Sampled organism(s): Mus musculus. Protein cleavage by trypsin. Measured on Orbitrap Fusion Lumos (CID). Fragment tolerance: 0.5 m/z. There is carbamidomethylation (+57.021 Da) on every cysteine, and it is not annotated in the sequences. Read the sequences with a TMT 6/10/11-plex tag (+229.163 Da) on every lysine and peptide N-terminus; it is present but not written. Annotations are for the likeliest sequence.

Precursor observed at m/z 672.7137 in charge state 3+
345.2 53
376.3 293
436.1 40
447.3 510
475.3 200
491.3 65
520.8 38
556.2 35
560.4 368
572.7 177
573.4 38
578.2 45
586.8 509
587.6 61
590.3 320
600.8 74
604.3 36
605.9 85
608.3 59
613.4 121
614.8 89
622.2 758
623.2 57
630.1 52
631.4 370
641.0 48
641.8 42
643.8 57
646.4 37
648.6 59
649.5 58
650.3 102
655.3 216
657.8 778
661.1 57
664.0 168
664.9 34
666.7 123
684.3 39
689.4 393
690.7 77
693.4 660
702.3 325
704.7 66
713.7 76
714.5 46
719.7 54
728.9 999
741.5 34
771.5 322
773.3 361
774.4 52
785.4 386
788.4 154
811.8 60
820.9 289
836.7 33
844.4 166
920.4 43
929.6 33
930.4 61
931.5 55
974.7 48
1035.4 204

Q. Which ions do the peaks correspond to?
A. 376.3 is y_1; 447.3 is y_2; 491.3 is y_8^2; 560.4 is y_3; 586.8 is b_8^2; 604.3 is b_3; 622.2 is b_9^2; 631.4 is y_4; 657.8 is b_10^2; 666.7 is p-H2O^3; 693.4 is b_11^2; 702.3 is y_5; 728.9 is b_12^2; 773.3 is y_6; 785.4 is b_13^2; 820.9 is b_14^2; 844.4 is y_7; 920.4 is b_6; 1035.4 is b_7

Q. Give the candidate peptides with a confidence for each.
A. NIFSTQDHAAAAIAK - 0.99

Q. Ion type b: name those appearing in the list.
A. b3, b6, b7, b8, b9, b10, b11, b12, b13 and b14.